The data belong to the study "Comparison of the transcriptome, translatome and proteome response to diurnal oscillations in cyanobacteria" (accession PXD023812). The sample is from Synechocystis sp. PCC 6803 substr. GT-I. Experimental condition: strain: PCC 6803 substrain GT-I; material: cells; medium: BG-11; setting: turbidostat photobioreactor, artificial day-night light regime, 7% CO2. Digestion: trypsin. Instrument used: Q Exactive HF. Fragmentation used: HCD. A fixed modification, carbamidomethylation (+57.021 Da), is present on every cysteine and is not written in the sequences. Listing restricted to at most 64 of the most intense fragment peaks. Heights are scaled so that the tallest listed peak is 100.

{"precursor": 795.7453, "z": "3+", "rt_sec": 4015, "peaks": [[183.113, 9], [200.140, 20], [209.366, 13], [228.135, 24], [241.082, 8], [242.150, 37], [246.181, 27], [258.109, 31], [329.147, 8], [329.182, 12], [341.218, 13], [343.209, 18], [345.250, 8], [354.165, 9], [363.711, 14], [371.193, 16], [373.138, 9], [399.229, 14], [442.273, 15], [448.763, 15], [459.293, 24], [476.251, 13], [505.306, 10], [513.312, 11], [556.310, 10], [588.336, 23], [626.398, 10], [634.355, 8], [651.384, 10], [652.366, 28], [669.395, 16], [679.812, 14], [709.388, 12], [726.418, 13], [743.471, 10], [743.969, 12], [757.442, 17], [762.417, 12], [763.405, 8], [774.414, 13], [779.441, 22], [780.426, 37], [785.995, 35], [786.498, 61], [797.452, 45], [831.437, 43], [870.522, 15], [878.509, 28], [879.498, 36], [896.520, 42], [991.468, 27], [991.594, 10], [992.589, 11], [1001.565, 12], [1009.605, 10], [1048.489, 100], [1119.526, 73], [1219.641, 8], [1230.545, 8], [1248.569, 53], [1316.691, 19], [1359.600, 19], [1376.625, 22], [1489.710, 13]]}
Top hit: QVLTNLGAVLQEAGCGWENVVK
Chance of being right: 99%
Could also be: none close
Modifications: only the fixed ones; Molecular formula: C104H169N29O33S; Error: -0.7 ppm; Backbone bonds with an ion: 18 of 21; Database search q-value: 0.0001; From protein: RutC family protein slr0709 (slr0709, P52761); Residues: 55-76; Taxon: Synechocystis sp.
Fragment annotation: 200.14 a2, 228.14 b2, 242.15 internal LQ, 246.18 y2, 258.11 internal QE, 329.15 internal QEA, 329.18 internal LTN, 341.22 b3, 345.25 y3, 371.19 internal LQE, 459.29 y4, 556.31 b5, 588.34 y5, 651.38 b6-H2O, 652.37 b6-NH3, 669.40 b6, 679.81 y12-H2O++, 709.39 b7-NH3, 726.42 b7, 774.41 y6, 779.44 b8-H2O, 780.43 b8-NH3, 797.45 b8, 831.44 y7, 878.51 b9-H2O, 879.50 b9-NH3, 896.52 b9, 991.47 y8, 991.59 b10-H2O, 992.59 b10-H2O M+1, 1009.61 b10, 1048.49 y9, 1119.53 y10, 1248.57 y11, 1359.60 y12-NH3, 1376.63 y12, 1489.71 y13
Further peaks fit a co-eluting peptide: GAFPSMMLMLAVPAR, charge 2, m/z 796.41; its peaks: 343.21 y3, 513.31 y5, 626.40 y6, 757.44 y7, 870.52 y8, 1001.57 y9, 1219.64 y11, 1316.69 y12